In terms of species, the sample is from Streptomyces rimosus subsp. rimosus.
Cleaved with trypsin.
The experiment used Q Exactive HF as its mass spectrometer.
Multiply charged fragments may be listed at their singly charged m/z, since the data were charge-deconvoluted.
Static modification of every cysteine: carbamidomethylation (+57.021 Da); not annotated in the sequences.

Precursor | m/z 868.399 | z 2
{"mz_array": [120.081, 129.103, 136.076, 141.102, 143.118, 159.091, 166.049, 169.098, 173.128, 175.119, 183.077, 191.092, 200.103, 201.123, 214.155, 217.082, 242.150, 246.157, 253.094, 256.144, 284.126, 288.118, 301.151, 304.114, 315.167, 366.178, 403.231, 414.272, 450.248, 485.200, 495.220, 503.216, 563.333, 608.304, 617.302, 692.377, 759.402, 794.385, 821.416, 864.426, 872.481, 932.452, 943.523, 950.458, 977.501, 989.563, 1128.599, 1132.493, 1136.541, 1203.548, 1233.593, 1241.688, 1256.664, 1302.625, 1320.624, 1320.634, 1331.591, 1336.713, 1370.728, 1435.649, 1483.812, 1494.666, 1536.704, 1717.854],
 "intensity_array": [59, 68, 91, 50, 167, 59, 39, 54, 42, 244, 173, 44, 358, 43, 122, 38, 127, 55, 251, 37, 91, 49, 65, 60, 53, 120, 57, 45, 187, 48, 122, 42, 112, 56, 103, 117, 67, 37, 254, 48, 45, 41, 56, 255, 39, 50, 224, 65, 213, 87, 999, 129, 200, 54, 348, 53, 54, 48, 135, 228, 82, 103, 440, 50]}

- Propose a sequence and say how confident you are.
  AQTDSPWEEEIGFAR - 0.99

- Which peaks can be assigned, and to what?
  immonium F = 120.081, immonium W = 159.091, y_1+ = 175.119, b_2-NH3+ = 183.077, b_2+ = 200.103, internal TD = 217.082, y_2+ = 246.157, b_3-NH3+ = 284.126, b_3+ = 301.151, internal TDS = 304.114, y_4+ = 450.248, b_5-H2O+ = 485.200, b_5+ = 503.216, y_5+ = 563.333, y_10++ = 617.302, y_6+ = 692.377, y_7+ = 821.416, y_8-H2O+ = 932.452, y_8+ = 950.458, y_9+ = 1136.541, y_10+ = 1233.593, y_11-H2O+ = 1302.625, y_11+ = 1320.624, y_12+ = 1435.649, y_13+ = 1536.704

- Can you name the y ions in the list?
  y1, y2, y4, y5, y6, y7, y8, y9, y10, y11, y12 and y13.